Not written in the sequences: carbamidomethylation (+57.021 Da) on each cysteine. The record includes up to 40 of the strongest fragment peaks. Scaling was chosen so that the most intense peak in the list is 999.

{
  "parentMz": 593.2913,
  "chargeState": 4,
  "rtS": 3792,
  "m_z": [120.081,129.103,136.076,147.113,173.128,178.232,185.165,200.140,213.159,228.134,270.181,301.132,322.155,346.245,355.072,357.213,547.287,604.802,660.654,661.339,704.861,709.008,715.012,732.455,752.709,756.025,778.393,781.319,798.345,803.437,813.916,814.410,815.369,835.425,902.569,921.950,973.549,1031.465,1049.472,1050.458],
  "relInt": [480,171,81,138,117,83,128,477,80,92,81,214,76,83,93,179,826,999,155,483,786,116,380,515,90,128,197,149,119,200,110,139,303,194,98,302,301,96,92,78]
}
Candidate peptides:
1) NLYHSEAFSIN(+0.98)FRDAEEAKK, firm, 98%
Monoisotopic mass: 2369.1288 Da; Precursor mass error: +3.1 ppm; Share of listed intensity explained: 72%; Backbone bonds with an ion: 12 of 19; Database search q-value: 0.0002; From protein: Alpha-1-antiproteinase (SERPINA1, P34955); Order taken from the database: S5-E6, F12-E17, A18-K19
Peak annotations: y10²⁺ at 604.802 | y9²⁺ at 547.287 | y12²⁺ at 704.861 | y11²⁺ at 661.339 | F immonium at 120.081 | a2 at 200.140 | y18³⁺ at 715.012 | b7 at 815.369 | y16²⁺ at 921.950 | YH internal at 301.132 | y13²⁺ at 778.393 | y1-H2O at 129.103 | y17³⁺ at 660.654 | y14²⁺ isotope at 814.410 | y1 at 147.113 | b7-NH3 at 798.345 | y14²⁺ at 813.916 | b9-H2O at 1031.465 | b9 at 1049.472 | b2 at 228.134 | y19³⁺ at 752.709 | y3 at 346.245 | Y immonium at 136.076

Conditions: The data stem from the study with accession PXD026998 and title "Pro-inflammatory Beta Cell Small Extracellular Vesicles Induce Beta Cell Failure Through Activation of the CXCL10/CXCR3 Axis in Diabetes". Source organism: Mus musculus. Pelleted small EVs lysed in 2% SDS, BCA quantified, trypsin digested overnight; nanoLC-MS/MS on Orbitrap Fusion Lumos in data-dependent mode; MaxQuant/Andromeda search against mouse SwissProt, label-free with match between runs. Recorded for this sample: strain: MIN6; material: small extracellular vesicles from beta cells. The proteins underwent trypsin digestion. Instrument used: Orbitrap Fusion Lumos. Fragmentation used: HCD.